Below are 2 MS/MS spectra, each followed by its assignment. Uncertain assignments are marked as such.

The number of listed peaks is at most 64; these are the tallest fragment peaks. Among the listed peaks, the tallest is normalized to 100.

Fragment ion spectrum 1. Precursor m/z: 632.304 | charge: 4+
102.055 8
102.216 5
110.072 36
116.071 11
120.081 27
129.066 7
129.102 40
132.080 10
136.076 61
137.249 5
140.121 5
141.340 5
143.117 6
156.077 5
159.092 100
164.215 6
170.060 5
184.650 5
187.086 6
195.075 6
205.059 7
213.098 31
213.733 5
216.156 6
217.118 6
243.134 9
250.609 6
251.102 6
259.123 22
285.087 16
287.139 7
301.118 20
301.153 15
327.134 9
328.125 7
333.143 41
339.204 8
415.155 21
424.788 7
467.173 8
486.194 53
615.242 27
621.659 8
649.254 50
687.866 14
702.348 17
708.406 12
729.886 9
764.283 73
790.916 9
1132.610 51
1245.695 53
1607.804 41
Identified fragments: y2 +HG at 213.098, y3 +D at 328.125, y4 +S at 415.155, y5 +A at 486.194, y6 +Y at 649.254, y7 +D at 764.283, b9 at 1132.610, b10 +I at 1245.695, b11++ +E at 687.866, b12-NH3++ at 729.886, internal-IE at 243.134, internal-YY at 327.134, immonium E at 102.055, immonium H at 110.072, immonium Y at 136.076, immonium W at 159.092
Candidate sequences: {"KEKHYYIGIIETTWDYASDHG": "very likely"}

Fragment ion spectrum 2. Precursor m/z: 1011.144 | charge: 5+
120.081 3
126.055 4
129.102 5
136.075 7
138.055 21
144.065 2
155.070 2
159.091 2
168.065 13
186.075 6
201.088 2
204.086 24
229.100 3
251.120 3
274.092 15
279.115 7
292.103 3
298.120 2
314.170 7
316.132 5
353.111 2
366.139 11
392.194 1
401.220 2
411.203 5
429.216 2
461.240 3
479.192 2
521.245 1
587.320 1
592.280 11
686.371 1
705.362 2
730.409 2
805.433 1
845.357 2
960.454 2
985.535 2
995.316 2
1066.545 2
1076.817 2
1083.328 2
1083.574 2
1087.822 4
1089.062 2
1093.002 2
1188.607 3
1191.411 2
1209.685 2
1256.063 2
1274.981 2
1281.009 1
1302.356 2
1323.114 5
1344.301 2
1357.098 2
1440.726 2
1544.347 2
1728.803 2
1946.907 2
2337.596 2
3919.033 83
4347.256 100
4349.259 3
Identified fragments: none made
Candidate sequences: none found

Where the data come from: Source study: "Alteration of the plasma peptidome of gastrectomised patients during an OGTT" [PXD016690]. The origin of the sample is Homo sapiens. The study asks how gastric surgery changes the plasma gut hormone response to an oral glucose tolerance test. Plasma from gastrectomised and control individuals was profiled by peptidomics to monitor insulin and incretin peptides together. Peptides analyzed as is, no protease digest. MS instrument: Q Exactive.